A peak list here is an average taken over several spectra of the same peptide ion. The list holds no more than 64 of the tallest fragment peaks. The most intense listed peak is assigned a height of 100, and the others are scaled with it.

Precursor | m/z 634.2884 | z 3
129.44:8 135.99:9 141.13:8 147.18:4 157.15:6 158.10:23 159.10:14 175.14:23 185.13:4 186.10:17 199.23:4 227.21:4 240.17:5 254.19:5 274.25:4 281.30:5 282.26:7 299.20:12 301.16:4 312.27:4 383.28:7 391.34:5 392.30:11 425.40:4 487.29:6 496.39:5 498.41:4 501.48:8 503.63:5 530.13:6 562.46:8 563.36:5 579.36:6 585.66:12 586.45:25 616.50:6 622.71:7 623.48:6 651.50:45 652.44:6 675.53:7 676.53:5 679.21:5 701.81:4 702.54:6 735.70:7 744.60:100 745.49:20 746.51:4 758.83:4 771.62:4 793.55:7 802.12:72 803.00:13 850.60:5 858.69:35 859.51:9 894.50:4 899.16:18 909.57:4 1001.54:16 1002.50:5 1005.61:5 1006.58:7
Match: NALDWGSRPPNC(cam)WGDR, probability 90%
Matched intensity: 54%
Cleavages seen: 8 of 15
Order not fixed by the main ion series: N1-A2, P9-D15
Fragment matches:
ion	m/z
y1-18	157.15
a2 or y1-17	158.10
immonium W	159.10
y1	175.14
b2	186.10
b3-17	282.26
b3	299.20
y8^2+	501.48
y9^2+	579.36
y10^2+	622.71
y11^2+	651.50
y12^2+	744.60
y13^2+	802.12
y14^2+	858.69
y8	1001.54
y8 M+1	1002.50

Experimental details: The biological source of the sample is Zea mays. Tandem mass spectra were obtained by HCD. Fragments were measured at unit resolution, so match them within 0.5 m/z.